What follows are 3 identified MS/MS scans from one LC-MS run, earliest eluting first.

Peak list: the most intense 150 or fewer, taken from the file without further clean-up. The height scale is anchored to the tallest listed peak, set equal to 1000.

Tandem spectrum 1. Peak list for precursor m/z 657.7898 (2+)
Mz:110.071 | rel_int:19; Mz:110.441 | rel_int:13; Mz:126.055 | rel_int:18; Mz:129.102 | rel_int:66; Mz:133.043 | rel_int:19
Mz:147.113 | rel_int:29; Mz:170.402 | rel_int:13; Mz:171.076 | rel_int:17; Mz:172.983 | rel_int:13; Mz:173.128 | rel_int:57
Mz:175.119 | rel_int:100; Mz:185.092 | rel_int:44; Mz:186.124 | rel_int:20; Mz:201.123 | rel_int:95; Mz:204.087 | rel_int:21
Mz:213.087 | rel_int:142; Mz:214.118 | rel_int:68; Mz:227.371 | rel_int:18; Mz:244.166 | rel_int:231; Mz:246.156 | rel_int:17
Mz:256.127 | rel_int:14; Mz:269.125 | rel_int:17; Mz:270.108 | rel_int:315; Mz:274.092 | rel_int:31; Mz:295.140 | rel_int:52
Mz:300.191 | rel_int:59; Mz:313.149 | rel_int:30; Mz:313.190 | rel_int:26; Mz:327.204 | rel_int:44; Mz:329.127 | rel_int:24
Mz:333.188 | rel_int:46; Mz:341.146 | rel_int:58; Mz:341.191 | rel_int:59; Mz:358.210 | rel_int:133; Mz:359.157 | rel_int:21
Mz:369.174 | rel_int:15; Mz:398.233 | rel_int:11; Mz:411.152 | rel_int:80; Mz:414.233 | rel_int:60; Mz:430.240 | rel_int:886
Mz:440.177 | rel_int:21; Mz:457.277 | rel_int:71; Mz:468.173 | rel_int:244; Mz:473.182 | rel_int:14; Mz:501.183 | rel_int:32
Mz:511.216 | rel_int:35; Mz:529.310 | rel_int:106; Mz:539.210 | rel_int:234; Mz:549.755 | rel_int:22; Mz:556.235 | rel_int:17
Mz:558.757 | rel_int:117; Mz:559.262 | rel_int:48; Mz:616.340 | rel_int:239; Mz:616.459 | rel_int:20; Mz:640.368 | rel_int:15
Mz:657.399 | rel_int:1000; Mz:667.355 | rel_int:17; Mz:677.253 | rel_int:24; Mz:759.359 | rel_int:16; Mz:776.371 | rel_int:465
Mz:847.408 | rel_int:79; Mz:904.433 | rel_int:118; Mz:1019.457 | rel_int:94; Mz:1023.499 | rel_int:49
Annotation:
- y1 +R, 175.12
- y2 +A, 246.16
- y3 +S, 333.19
- y4 +P, 430.24
- y5 +V, 529.31
- y6 +S, 616.34
- y7 +C[Carbamidomethyl], 776.37
- y8 +A, 847.41
- y9 +G, 904.43
- y10 +D, 1019.46
- y11++ +P, 558.76
- b4, 411.15
- b5 +G, 468.17
- b6 +A, 539.21
- y11-H2O++, 549.76
- a2, 171.08
- a5, 440.18
- a6, 511.22
- int(SP), 185.09
- int(PD), 213.09
- int(PSA), 256.13
- int(PDG), 270.11
- int(PDGA), 341.15
- immonium C(cam), 133.04
- y11++ 13C, 559.26
Proposed sequence: [Gln->pyro-Glu]-QSPDGAC[Carbamidomethyl]SVPSAR
Match confidence: firm
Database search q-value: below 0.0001; Stretches of unproven order: Q1-S2

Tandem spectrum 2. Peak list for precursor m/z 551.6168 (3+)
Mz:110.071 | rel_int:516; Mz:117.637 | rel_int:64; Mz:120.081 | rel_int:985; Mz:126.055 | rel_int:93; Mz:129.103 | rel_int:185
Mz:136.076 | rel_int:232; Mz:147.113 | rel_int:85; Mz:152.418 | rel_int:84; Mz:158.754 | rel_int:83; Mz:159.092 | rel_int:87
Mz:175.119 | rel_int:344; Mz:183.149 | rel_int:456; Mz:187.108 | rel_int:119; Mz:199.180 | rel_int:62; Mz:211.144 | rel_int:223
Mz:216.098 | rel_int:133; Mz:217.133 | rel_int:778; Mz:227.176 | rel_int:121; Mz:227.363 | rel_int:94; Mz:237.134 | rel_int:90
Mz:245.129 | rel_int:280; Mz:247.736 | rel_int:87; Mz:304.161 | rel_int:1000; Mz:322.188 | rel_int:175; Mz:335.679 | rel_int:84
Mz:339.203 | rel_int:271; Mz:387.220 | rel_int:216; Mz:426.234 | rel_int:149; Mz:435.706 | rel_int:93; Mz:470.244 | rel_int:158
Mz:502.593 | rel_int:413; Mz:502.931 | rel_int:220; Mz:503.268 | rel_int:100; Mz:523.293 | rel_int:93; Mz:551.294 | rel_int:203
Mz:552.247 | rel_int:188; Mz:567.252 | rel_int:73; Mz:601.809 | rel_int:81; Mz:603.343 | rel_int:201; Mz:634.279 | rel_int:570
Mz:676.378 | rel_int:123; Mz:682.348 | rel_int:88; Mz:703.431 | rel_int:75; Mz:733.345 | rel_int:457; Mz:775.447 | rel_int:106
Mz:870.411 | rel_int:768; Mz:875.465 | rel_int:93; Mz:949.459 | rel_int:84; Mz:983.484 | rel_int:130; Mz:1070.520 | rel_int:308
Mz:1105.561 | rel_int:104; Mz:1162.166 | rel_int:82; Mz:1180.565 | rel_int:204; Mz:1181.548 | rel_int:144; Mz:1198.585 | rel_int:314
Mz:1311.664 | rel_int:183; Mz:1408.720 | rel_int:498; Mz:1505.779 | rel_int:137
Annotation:
- y1 +R, 175.12
- y2 +E, 304.16
- y5 +SQD, 634.28
- y6 +V, 733.35
- y7 +H, 870.41
- y7++, 435.71
- y8 +I, 983.48
- y9 +S, 1070.52
- y10 +Q, 1198.59
- y11 +I, 1311.66
- y12 +P, 1408.72
- y12+++, 470.24
- y13 +P, 1505.78
- y13+++, 502.59
- b2 +FP, 245.13
- y10-H2O, 1180.57
- y10-NH3, 1181.55
- a2, 217.13
- int(PI-CO), 183.15
- int(VS), 187.11
- int(PI), 211.14
- int(QS), 216.10
- int(HV), 237.13
- int(PIQ), 339.20
- int(PIQS), 426.23
- int(PIQSIH), 676.38
- immonium H, 110.07
- immonium F, 120.08
- y13+++ 13C, 502.93
- y13+++ 13C2, 503.27
Proposed sequence: FPPIQSIHVSQDER
Match confidence: firm
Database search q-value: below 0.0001; Stretches of unproven order: S10-D12

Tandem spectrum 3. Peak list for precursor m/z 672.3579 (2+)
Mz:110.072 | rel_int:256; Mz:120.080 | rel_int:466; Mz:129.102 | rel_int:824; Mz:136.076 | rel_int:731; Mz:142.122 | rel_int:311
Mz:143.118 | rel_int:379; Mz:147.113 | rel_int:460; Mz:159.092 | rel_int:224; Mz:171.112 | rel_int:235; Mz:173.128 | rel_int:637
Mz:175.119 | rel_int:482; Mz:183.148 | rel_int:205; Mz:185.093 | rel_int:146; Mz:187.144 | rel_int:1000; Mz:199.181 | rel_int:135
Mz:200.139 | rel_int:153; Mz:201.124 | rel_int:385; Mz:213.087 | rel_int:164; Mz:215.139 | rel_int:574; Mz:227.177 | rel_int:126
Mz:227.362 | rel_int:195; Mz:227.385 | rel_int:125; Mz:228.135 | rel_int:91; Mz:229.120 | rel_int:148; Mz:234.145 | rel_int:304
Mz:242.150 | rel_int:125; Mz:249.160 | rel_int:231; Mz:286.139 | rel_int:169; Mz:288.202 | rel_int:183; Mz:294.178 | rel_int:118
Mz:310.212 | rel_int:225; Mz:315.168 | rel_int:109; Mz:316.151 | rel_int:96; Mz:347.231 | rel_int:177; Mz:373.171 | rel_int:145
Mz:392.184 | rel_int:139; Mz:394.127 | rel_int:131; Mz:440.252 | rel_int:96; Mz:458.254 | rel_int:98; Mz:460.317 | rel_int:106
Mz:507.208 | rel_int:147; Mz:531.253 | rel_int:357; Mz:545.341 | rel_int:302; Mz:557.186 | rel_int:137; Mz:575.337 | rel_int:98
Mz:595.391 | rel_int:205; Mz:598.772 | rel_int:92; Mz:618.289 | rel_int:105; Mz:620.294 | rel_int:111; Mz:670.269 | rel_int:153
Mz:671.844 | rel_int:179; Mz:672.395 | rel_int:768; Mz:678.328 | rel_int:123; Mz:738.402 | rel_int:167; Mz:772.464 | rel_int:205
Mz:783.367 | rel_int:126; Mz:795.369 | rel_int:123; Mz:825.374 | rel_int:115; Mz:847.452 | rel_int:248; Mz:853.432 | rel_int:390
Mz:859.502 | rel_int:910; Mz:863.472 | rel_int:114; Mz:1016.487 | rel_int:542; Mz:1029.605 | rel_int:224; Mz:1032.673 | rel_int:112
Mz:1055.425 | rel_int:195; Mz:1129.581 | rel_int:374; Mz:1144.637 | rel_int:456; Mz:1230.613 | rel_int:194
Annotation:
- y1 +K, 147.11
- y2 +S, 234.15
- y3 +L, 347.23
- y4 +L, 460.32
- y5 +D, 575.34
- y6 +Y, 738.40
- y7 +D, 853.43
- y8 +Y, 1016.49
- y9 +L, 1129.58
- y10 +T, 1230.61
- b2 +IT, 215.14
- y1-H2O, 129.10
- b3-H2O, 310.21
- a2, 187.14
- int(LYD), 392.18
- int(DYD), 394.13
- int(DYDL), 507.21
- int(YDYD), 557.19
- immonium Y, 136.08
Proposed sequence: ITLYDYDLLSK
Match confidence: firm
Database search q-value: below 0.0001; Stretches of unproven order: none

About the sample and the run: Sample organism: Homo sapiens. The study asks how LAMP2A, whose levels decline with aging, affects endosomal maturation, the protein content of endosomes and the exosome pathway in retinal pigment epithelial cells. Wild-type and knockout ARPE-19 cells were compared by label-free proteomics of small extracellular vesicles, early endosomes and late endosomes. The sample: strain: ARPE-19; material: late endosomes; genotype: wild type. The proteins were cleaved with trypsin. Recorded on Q Exactive HF.